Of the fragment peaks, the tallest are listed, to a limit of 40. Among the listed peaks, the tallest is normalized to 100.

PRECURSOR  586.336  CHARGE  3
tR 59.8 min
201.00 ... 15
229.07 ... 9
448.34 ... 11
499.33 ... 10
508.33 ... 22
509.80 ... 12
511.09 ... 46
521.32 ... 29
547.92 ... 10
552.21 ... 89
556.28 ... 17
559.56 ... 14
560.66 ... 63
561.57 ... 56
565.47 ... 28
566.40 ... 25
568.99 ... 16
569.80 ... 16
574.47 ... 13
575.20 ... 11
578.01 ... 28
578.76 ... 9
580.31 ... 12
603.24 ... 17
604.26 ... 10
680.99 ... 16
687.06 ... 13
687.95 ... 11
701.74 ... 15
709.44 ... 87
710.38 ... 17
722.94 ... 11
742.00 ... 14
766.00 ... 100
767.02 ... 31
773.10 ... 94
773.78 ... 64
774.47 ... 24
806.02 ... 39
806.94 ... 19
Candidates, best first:
  (+57.02)-IRIDSLSAQLSQLQK, 0.35
Annotation:
448.34	b8-H2O++
499.33	y4-NH3
521.32	b9++
568.99	b10-H2O++
578.01	b10++
603.24	y5
742.00	b13++
806.02	b14++

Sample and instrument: Recorded for this sample: material: liver. The protease here was trypsin. Fragmentation was carried out by CID. Expect fragment mass errors of up to 0.5 m/z.